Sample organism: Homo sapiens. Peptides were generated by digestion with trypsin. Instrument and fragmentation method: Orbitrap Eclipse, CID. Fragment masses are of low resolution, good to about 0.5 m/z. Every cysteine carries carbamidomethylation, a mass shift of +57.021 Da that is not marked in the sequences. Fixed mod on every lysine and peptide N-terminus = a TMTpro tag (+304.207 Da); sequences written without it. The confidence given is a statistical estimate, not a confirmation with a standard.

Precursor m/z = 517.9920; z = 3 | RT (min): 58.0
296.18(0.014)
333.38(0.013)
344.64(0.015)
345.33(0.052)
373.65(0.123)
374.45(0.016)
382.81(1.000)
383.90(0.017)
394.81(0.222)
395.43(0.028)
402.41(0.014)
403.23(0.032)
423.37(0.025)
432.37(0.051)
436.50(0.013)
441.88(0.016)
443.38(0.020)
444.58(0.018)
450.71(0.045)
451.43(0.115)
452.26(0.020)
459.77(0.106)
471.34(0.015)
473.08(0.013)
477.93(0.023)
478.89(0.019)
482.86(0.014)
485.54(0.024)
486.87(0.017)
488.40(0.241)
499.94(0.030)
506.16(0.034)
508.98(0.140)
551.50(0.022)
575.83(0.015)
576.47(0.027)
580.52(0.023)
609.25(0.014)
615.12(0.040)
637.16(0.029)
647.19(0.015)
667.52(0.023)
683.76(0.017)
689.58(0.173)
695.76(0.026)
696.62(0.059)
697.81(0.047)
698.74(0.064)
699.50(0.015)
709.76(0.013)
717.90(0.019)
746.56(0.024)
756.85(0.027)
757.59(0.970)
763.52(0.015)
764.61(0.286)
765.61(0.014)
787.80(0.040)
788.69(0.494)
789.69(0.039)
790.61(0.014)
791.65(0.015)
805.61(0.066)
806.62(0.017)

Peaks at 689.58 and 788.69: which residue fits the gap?
The gap comes to 99.11. The residue that fits is valine (V), residue mass 99.07.

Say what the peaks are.
y1 +K = 451.43; y2 +E = 580.52; y3 +S = 667.52; y4 +P = 764.61; y4(2+) = 382.81; y5(2+) +V = 432.37; b3 +SAI = 576.47; b4 +L = 689.58; b5 +V = 788.69; b5(2+) = 394.81; b8(2+) +PSE = 551.50; y1 M+1 = 452.26; y4 M+1 = 765.61; b5 M+1 = 789.69

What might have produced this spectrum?
SAILVPSEK [0.99]